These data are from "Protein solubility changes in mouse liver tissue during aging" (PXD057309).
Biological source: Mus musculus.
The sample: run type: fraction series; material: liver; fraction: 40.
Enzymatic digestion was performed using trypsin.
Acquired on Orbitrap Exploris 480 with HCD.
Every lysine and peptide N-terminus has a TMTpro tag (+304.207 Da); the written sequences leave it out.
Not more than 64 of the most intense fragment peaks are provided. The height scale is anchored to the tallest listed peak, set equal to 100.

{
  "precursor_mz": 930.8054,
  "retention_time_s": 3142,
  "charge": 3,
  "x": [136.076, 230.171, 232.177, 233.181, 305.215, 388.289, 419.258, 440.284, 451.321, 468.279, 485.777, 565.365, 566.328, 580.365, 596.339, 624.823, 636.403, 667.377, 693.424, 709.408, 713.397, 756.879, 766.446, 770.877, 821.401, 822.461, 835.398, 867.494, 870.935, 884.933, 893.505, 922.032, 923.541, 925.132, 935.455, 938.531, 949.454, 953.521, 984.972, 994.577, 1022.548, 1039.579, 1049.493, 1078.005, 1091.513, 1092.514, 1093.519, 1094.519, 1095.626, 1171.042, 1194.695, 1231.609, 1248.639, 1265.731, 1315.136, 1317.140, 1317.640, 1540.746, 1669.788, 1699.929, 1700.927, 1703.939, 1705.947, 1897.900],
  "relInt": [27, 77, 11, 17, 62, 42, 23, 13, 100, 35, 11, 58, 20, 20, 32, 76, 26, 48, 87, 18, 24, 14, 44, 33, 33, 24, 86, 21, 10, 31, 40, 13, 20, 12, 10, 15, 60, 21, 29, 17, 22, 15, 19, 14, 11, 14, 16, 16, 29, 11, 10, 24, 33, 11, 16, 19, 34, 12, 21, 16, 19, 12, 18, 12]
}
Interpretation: NFFTRYDYEEVEAEGANK, firm, 99%
Modifications: only the fixed ones
Formula: C113[13C]14H186N26[15N]4O40
Precursor error: +5.4 ppm
Share of listed intensity explained: 56%
Backbone bonds with an ion: 14 of 17
Protein match: Phosphoglucomutase-1 (Pgm1, Q9D0F9)
Organism: Mus musculus
Stretches of unproven order: T4-R5, Y6-D7, Y8-E9
Peak identities: 136.076: imm(Y) | 305.215: whole tag | 419.258: b1 | 451.321: y1 | 485.777: b5^2 | 565.365: y2 | 566.328: b2 | 624.823: b7^2 | 636.403: y3 | 693.424: y4 | 713.397: b3 | 770.877: b9^2 | 822.461: y5 | 835.398: b10^2 | 884.933: b11^2 | 893.505: y6 | 925.132: prec-NH3^3 | 949.454: b12^2 | 953.521: b5-NH3 | 984.972: b13^2 | 1022.548: y7 | 1049.493: b14^2 | 1078.005: b15^2 | 1231.609: b7-NH3 | 1248.639: b7 | 1540.746: b9 | 1669.788: b10 | 1897.900: b12